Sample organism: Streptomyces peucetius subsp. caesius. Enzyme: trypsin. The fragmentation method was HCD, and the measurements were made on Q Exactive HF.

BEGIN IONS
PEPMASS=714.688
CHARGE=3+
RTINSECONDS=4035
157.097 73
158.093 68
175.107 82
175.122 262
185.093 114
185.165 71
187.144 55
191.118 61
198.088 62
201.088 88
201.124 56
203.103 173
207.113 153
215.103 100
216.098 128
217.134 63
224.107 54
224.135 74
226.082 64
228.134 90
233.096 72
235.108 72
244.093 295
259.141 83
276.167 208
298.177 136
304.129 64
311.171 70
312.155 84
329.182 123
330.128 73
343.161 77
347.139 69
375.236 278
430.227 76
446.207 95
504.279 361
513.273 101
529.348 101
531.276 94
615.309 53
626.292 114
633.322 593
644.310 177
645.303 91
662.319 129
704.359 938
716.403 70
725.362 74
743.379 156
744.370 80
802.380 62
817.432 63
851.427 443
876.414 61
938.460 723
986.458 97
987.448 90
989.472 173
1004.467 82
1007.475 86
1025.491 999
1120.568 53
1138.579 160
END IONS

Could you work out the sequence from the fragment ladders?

A neutral mass of 2141.042 Da follows from the precursor at m/z 714.688 with charge 3+.

Series: y; read from: C-terminus; start: water plus a proton (19.018):
y1 175.122: +156.104 = R
y2 276.167: +101.045 = T
y3 375.236: +99.069 = V
y4 504.279: +129.043 = E
y5 633.322: +129.043 = E
y6 704.359: +71.037 = A
y7 851.427: +147.068 = F
y8 938.460: +87.033 = S
y9 1025.491: +87.031 = S
y10 1138.579: +113.088 = L/I
What is left from the last y ion to MH+: 1003.47 = an unresolved gap

b ladder, starting at 1.007 for a proton, read from the N-terminus:
b2 203.103: +202.096 = a gap (could be A + M, or T + T, in either order)
b4 430.227: +227.124 = a gap (could be A + R, or L/I + N, or Q + V, in either order)
b5 531.276: +101.049 = T
b6 662.319: +131.043 = M
b8 876.414: +214.095 = a gap (could be D + V, in either order)
b9 1004.467: +128.053 = Q

Result: [gap 202.096][gap 227.124]TM[gap 214.095]QLSSFAEEVTR, incomplete where a mass is shown. Each L may be isoleucine.

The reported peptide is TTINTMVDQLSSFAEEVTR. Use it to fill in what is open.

202.096 = TT (calculated 202.095)
227.124 = IN (calculated 227.127)
214.095 = VD (calculated 214.095)
Peptide mass: 2141.031 Da (calculated).

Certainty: 0.99
Fragment matches:
175.122 y1
276.167 y2
375.236 y3
504.279 y4
633.322 y5
704.359 y6
851.427 y7
938.460 y8
1025.491 y9
1138.579 y10
203.103 b2
430.227 b4
531.276 b5
662.319 b6
876.414 b8
1004.467 b9
158.093 y1-NH3
259.141 y2-NH3
615.309 y5-H2O
1007.475 y9-H2O
1120.568 y10-H2O
185.093 b2-H2O
298.177 b3-H2O
513.273 b5-H2O
644.310 b6-H2O
743.379 b7-H2O
986.458 b9-H2O
987.448 b9-NH3
175.107 a2
198.088 internal-NT-H2O
201.088 internal-AE
201.124 internal-LS
207.113 internal-SF-CO
215.103 internal-VD
216.098 internal-NT
228.134 internal-IN
233.096 internal-TM
235.108 internal-SF
244.093 internal-DQ
311.171 internal-TIN-H2O
329.182 internal-TIN
330.128 internal-AEE
343.161 internal-VDQ
347.139 internal-NTM
446.207 internal-NTMV